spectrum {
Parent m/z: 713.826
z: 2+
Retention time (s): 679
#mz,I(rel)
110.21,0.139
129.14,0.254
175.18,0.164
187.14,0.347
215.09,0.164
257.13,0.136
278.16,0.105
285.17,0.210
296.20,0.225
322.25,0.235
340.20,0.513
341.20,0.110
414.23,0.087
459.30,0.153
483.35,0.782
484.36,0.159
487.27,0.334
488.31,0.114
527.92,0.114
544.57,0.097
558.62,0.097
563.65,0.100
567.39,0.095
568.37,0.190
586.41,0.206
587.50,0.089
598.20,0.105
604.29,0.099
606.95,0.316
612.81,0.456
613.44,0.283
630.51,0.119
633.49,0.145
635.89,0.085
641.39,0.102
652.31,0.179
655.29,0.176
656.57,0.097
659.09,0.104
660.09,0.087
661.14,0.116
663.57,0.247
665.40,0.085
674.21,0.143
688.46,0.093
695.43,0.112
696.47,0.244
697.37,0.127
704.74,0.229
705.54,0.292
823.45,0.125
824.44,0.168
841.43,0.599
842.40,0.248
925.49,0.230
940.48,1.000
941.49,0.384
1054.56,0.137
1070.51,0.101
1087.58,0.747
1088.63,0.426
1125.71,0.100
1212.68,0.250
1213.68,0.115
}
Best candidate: TTHFVEGGDHGNR
Est. probability: 99%
Elemental formula: C59H87N21O21; Bond coverage: 8 of 12; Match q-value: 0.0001; Source protein: Large ribosomal subunit protein uL30 (A0A913YHM2); Residues: 156-168; Species: Exaiptasia diaphana; Residues the ladder does not order: E6-G7, H10-R13
Peak assignments: 110.21 -> Imm-H, 175.18 -> y1 or a2, 322.25 -> b3-H2O, 340.20 -> b3, 459.30 -> a4, 483.35 -> y4, 484.36 -> y4 isotope, 487.27 -> b4, 488.31 -> b4 isotope, 544.57 -> y10++, 568.37 -> b5-H2O, 586.41 -> b5, 587.50 -> b5 isotope, 598.20 -> y5, 612.81 -> y11++, 655.29 -> y6, 663.57 -> y12++, 704.74 -> parent-H2O++, 823.45 -> y8-H2O, 824.44 -> y8-NH3, 841.43 -> y8, 842.40 -> y8 isotope, 940.48 -> y9, 941.49 -> y9 isotope, 1070.51 -> y10-NH3, 1087.58 -> y10, 1088.63 -> y10 isotope

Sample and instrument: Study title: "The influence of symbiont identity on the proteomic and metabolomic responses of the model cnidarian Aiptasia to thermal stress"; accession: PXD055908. The sample is from Exaiptasia diaphana. Sample conditions: material: host tissue fraction (symbionts removed). Cleavage enzyme: trypsin. The spectra come from Orbitrap Fusion Lumos, and fragmentation was by HCD. The fragment scans are low resolution (about ±0.5 m/z).